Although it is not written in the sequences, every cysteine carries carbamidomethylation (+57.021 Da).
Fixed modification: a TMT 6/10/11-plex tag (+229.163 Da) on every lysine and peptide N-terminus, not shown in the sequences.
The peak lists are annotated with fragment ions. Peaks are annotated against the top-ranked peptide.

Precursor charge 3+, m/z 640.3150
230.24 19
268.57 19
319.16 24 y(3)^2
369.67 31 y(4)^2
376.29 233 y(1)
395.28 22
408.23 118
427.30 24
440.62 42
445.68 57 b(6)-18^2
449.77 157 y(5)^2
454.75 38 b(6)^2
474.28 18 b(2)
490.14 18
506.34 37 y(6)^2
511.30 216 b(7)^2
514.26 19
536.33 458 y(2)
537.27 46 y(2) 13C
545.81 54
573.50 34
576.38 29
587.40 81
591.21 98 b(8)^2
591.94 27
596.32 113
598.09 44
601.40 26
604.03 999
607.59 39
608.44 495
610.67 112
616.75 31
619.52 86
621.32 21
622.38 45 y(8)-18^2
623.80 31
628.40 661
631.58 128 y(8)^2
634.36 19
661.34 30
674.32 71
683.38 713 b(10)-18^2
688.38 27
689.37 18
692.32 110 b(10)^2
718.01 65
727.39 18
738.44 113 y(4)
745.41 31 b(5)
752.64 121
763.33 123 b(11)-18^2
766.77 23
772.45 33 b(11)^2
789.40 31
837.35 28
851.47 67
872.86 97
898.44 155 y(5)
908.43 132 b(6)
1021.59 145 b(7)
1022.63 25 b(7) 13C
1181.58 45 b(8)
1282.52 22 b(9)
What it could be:
- DEPSSYICTTCK (prob. 99%)
Modifications: only the fixed ones
Calculated mass: 1917.9218 Da
Precursor error: +0.7 ppm
Bond coverage: 9 of 11
Source protein: B-cell lymphoma/leukemia 11B (BCL11B, Q9C0K0)

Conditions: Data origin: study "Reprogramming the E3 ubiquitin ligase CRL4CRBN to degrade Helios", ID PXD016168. Taxonomy: Homo sapiens. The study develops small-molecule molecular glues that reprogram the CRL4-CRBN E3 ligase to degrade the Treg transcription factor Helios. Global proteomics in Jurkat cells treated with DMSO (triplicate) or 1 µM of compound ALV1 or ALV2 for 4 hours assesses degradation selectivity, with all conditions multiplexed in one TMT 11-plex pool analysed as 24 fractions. The sample: run type: fraction series; strain: Jurkat; material: cells; health: T-cell acute lymphoblastic leukemia cell line; time: 4 hours; tmt channels: vehicle (DMSO) x3, ALV1 1 µM, ALV2 1 µM; fraction: 7. Protein digestion was performed with trypsin. Precursors were fragmented using CID; instrument: Orbitrap Fusion Lumos. Fragment m/z values are accurate only to about 0.5.